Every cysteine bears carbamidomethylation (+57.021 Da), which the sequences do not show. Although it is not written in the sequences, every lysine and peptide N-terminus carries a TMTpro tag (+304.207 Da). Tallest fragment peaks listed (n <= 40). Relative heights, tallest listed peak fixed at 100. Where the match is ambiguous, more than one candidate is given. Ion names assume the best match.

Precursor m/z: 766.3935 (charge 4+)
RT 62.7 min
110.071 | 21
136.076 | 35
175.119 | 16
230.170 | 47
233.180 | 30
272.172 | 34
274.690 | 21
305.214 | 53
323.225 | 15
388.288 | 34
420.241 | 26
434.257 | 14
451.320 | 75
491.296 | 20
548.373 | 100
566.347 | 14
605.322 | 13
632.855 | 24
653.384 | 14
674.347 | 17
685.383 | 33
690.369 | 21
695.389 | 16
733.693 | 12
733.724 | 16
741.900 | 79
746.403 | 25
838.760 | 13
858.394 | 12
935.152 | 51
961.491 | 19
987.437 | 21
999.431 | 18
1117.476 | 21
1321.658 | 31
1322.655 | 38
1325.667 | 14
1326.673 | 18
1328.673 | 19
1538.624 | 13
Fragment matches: y1+ at 451.320, y2+ at 566.347, y3+ at 695.389, b1+ at 420.241, b3++ at 491.296, b6-H3PO4++ at 632.855, b7-H3PO4++ at 690.369, prec-H3PO4++++ at 741.900, cleaved tag at 305.214
ID: DKEVS(ph)DDEAEEKEDK 99%
Modifications: phosphorylation on S5
Calculated monoisotopic mass: 3061.5487 Da
Mass error: -1.2 ppm
Explained intensity: 29%
Backbone bonds with an ion: 5 of 14
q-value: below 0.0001
Protein: Heat shock protein HSP 90-alpha (HSP90AA1, P07900)
Organism: Homo sapiens
Residues the ladder does not order: K2-E3, V4-K12

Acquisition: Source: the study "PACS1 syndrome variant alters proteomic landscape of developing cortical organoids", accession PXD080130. The biological source of the sample is Homo sapiens. Recorded for this sample: material: cortical organoids. The protein sample was treated with trypsin for digestion. Recorded with HCD fragmentation (instrument: Orbitrap Fusion Lumos).